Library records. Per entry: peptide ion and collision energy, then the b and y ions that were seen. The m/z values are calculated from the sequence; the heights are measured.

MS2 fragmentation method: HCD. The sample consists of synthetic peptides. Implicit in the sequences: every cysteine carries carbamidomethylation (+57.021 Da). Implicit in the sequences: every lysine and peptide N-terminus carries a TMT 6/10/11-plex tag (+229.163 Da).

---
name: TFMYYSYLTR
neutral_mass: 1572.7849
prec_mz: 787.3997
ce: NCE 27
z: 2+
msms:
  - [175.119, 100, "y1"]
  - [276.167, 15, "y2"]
  - [331.218, 90, "b1"]
  - [389.251, 7, "y3"]
  - [478.286, 91, "b2"]
  - [552.314, 7, "y4"]
  - [609.327, 41, "b3"]
  - [639.346, 15, "y5"]
  - [772.390, 69, "b4"]
  - [802.409, 33, "y6"]
  - [935.453, 22, "b5"]
  - [965.473, 29, "y7"]
  - [1022.485, 31, "b6"]
  - [1096.513, 27, "y8"]
  - [1185.549, 21, "b7"]
  - [1243.582, 38, "y9"]
  - [1298.633, 20, "b8"]
  - [1399.681, 21, "b9"]

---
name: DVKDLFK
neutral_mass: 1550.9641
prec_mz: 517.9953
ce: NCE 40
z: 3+
msms:
  - [345.197, 45, "b1"]
  - [376.276, 35, "y1"]
  - [401.265, 7, "b3^2+"]
  - [444.266, 15, "b2"]
  - [458.779, 100, "b4^2+"]
  - [515.321, 18, "b5^2+"]
  - [523.344, 31, "y2"]
  - [554.860, 12, "y5^2+"]
  - [588.855, 12, "b6^2+"]
  - [604.394, 41, "y6^2+"]
  - [636.428, 51, "y3"]
  - [751.455, 17, "y4"]
  - [916.550, 10, "b4"]
  - [1029.635, 3, "b5"]

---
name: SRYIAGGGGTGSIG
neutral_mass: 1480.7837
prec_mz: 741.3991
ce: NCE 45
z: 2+
msms:
  - [189.123, 60, "y2"]
  - [317.202, 33, "b1"]
  - [467.769, 25, "b7^2+"]
  - [473.303, 58, "b2"]
  - [496.280, 44, "b8^2+"]
  - [524.790, 100, "b9^2+"]
  - [575.314, 65, "b10^2+"]
  - [603.825, 65, "b11^2+"]
  - [636.367, 29, "b3"]
  - [749.451, 19, "b4"]
  - [877.509, 12, "b6"]
  - [934.531, 15, "b7"]
  - [1048.574, 31, "b9"]
  - [1206.643, 19, "b11"]

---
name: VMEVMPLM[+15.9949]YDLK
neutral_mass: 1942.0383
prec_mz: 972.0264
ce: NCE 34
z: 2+
msms:
  - [329.239, 47, "b1"]
  - [376.276, 37, "y1"]
  - [460.279, 28, "b2"]
  - [489.360, 81, "y2"]
  - [589.322, 100, "b3"]
  - [604.387, 15, "y3"]
  - [688.390, 85, "b4"]
  - [767.450, 18, "y4"]
  - [819.431, 70, "b5"]
  - [914.485, 2, "y5"]
  - [916.483, 6, "b6"]
  - [1029.567, 11, "b7"]
  - [1124.622, 8, "y7"]
  - [1176.603, 2, "b8"]
  - [1255.663, 4, "y8"]
  - [1354.731, 1, "y9"]
  - [1454.693, 2, "b10"]
  - [1483.774, 1, "y10"]
  - [1614.814, 2, "y11"]

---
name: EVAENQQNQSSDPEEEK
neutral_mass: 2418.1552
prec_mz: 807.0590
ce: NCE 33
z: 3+
msms:
  - [359.213, 8, "b1"]
  - [376.276, 18, "y1"]
  - [430.732, 41, "y5^2+"]
  - [458.281, 17, "b2"]
  - [505.318, 17, "y2"]
  - [529.318, 32, "b3"]
  - [634.361, 29, "y3"]
  - [658.361, 40, "b4"]
  - [772.404, 24, "b5"]
  - [860.456, 100, "y5"]
  - [900.462, 28, "b6"]
  - [975.483, 19, "y6"]
  - [1028.521, 23, "b7"]
  - [1062.515, 23, "y7"]
  - [1142.564, 8, "b8"]
  - [1149.547, 24, "y8"]
  - [1391.649, 5, "y10"]
  - [1559.714, 4, "b12"]

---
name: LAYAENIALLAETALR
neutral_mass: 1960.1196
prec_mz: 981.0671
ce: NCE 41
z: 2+
msms:
  - [175.119, 60, "y1"]
  - [288.203, 8, "y2"]
  - [343.254, 100, "b1"]
  - [359.240, 12, "y3"]
  - [414.291, 91, "b2"]
  - [460.288, 41, "y4"]
  - [577.355, 55, "b3"]
  - [589.330, 6, "y5"]
  - [648.392, 34, "b4"]
  - [660.367, 12, "y6"]
  - [773.452, 12, "y7"]
  - [777.434, 40, "b5"]
  - [886.536, 10, "y8"]
  - [891.477, 78, "b6"]
  - [957.573, 20, "y9"]
  - [1004.561, 21, "b7"]
  - [1070.657, 10, "y10"]
  - [1075.599, 30, "b8"]
  - [1184.700, 18, "y11"]
  - [1188.683, 12, "b9"]
  - [1301.767, 3, "b10"]
  - [1313.742, 11, "y12"]
  - [1372.804, 1, "b11"]
  - [1384.779, 17, "y13"]
  - [1547.843, 14, "y14"]
  - [1618.880, 16, "y15"]
  - [1787.015, 2, "b15"]

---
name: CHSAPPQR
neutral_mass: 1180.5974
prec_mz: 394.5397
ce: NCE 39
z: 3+
msms:
  - [175.119, 100, "y1"]
  - [200.619, 8, "y3^2+"]
  - [249.145, 9, "y4^2+"]
  - [264.134, 52, "b2^2+"]
  - [303.178, 13, "y2"]
  - [307.650, 38, "b3^2+"]
  - [390.201, 80, "b1"]
  - [400.230, 97, "y3"]
  - [497.283, 80, "y4"]
  - [527.260, 34, "b2"]
  - [568.320, 14, "y5"]
  - [614.292, 13, "b3"]
  - [655.352, 9, "y6"]

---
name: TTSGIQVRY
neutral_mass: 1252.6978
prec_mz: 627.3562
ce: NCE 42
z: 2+
msms:
  - [182.081, 4, "y1"]
  - [331.218, 12, "b1"]
  - [338.182, 7, "y2"]
  - [432.266, 8, "b2"]
  - [437.251, 7, "y3"]
  - [519.298, 17, "b3"]
  - [536.819, 4, "b8^2+"]
  - [565.309, 5, "y4"]
  - [576.319, 100, "b4"]
  - [689.403, 54, "b5"]
  - [735.415, 7, "y6"]
  - [817.462, 33, "b6"]
  - [822.447, 9, "y7"]
  - [916.530, 8, "b7"]
  - [923.495, 13, "y8"]